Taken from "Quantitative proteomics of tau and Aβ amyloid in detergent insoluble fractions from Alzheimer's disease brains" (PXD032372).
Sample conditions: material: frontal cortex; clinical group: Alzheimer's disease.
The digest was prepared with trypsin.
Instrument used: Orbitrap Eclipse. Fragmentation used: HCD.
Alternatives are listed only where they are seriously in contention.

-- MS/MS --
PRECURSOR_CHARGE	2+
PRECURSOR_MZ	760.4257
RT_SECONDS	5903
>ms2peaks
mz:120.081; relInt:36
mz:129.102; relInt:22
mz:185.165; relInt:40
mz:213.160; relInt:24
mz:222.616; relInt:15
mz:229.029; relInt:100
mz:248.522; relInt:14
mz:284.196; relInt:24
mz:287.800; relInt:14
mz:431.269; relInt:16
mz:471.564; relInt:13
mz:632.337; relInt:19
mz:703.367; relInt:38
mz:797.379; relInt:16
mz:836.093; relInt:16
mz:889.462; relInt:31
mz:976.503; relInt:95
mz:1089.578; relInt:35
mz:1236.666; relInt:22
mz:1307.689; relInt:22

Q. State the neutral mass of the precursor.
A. Taking the proton mass 1.00728 off the m/z and then multiplying by 2 gives 1518.837 Da.

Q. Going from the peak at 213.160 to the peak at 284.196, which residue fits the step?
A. The spacing comes out at 71.036. That corresponds to alanine (A), residue mass 71.037.

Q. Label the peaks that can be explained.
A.
120.081: Imm-F
185.165: a2
213.160: b2
284.196: b3
431.269: b4
632.337: y6
703.367: y7
889.462: y9
976.503: y10
1089.578: y11
1236.666: y12
1307.689: y13

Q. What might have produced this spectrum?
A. VLAFLSSVAGDALTR (very strong, 99%)

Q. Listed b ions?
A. b2, b3 and b4.